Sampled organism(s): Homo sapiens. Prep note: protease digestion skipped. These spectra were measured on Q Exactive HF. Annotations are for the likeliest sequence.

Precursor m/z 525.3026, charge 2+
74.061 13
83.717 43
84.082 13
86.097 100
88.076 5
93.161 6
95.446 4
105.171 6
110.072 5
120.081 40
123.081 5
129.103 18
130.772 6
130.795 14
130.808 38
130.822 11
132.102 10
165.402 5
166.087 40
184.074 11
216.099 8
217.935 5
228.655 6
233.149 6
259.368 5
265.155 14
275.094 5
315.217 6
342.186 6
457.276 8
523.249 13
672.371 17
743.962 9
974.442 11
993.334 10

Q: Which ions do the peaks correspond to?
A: [(74.06, "T immonium"), (84.08, "K-NH3 immonium"), (86.10, "L/I immonium"), (120.08, "F immonium"), (166.09, "y1"), (216.10, "b2"), (265.16, "y2"), (457.28, "b4"), (672.37, "b6")]

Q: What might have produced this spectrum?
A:
* NTLKNTIVF - very strong, 99%

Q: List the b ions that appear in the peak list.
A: b2, b4 and b6.